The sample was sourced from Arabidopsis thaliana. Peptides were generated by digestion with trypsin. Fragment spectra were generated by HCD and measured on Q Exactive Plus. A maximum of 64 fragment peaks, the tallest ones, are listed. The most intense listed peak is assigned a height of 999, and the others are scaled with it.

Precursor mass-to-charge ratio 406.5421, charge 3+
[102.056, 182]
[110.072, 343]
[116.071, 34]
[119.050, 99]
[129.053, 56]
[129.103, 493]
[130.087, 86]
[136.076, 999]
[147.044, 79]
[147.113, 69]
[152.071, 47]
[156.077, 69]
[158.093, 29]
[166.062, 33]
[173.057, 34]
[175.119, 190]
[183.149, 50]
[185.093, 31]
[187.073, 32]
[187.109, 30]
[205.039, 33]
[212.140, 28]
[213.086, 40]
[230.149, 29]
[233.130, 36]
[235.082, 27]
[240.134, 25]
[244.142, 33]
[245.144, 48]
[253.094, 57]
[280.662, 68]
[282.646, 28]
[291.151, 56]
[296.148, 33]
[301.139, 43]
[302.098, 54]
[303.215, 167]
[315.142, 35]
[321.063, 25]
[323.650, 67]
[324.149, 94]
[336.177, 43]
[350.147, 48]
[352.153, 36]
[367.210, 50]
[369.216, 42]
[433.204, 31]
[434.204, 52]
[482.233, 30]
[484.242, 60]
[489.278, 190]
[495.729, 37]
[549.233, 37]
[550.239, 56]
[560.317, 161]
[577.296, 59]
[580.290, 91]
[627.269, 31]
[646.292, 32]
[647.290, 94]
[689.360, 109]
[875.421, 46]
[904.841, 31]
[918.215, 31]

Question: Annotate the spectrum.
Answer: 102.056 imm E, 158.093 y1-NH3+, 175.119 y1+, 245.144 y4++, 280.662 y5++, 302.098 DGE internal, 303.215 y2+, 336.177 y6-H2O++, 489.278 y4+, 495.729 y9++, 560.317 y5+, 689.360 y6+, 875.421 y8+

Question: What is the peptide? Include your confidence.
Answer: KVDGEEAGEKR
Est. probability: 99%
Alternatives: n/a

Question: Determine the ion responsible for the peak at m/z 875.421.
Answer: m/z 875.421, ion y8+, the last 8 residues (GEEAGEKR), charge 1+.